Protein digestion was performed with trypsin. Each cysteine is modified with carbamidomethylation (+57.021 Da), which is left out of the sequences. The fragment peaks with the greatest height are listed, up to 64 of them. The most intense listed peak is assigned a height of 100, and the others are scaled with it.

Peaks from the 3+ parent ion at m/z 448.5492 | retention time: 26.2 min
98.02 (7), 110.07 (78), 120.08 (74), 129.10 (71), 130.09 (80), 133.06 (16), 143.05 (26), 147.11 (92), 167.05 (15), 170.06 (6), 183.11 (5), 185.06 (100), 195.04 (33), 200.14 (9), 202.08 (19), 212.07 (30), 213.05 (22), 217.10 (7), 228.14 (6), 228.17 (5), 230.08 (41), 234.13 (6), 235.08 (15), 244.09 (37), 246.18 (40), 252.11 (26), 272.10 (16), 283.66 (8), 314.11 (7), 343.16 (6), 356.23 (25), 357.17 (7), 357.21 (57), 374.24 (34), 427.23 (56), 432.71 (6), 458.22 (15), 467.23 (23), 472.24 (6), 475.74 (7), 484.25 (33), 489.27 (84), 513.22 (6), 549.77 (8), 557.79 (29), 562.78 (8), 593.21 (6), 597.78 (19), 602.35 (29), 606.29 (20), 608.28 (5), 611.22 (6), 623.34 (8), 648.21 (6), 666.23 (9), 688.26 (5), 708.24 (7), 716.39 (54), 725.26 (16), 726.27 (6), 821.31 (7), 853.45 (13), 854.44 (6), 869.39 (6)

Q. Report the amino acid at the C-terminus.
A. The residue is lysine (K).

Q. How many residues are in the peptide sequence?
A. 11 amino acid residues.

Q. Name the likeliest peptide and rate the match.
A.
- DNFNHNLDQVK (high)

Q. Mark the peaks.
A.
147.11: y1
246.18: y2
374.24: y3
489.27: y4
602.35: y5
716.39: y6
853.45: y7
427.23: y7²⁺
484.25: y8²⁺
557.79: y9²⁺
230.08: b2
129.10: y1-H2O
130.09: y1-NH3
228.17: y2-H2O
356.23: y3-H2O
357.21: y3-NH3
472.24: y4-NH3
475.74: y8-NH3²⁺
606.29: y10-NH3²⁺
212.07: b2-H2O
213.05: b2-NH3
611.22: b5-NH3
725.26: b6-NH3
202.08: a2
200.14: int(NL-CO)
228.14: int(NL)
244.09: int(DQ)
252.11: int(NH)
343.16: int(NLD)
357.17: int(LDQ)
513.22: int(NFNH)
110.07: immonium H
120.08: immonium F